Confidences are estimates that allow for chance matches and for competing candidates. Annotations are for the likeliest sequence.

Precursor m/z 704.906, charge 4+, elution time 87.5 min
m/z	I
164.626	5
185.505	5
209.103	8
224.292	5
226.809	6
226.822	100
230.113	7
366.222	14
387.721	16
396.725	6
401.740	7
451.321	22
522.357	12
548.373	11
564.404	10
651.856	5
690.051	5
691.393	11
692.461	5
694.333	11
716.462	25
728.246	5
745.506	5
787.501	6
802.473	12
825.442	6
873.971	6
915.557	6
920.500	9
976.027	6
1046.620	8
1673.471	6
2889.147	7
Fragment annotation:
y1 451.321
y2 522.357
y4 692.461
y7 1046.620
b5 802.473
b6 915.557
Top candidate: (tmtpro)-ALNQAIIETLGVENPEQGLAK(tmtpro)
Conf.: 0.90
Modified residues: a TMTpro tag on the N-terminus and a TMTpro tag on K21
Chemical formula: C112[13C]14H212N28[15N]4O39
Intensity explained: 17%
Bonds covered: 6 of 20
Observed mass: 2815.595 Da

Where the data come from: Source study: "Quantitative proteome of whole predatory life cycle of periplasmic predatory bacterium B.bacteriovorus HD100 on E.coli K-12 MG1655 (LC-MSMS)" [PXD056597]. The analysed material came from Bdellovibrio bacteriovorus HD100. Sample conditions: strain: HD100 and K-12 MG1655; material: cell pellet; genotype: wild type; medium: Ca/HEPES buffer. The proteins had been digested by trypsin. Instrument = Orbitrap Fusion Lumos.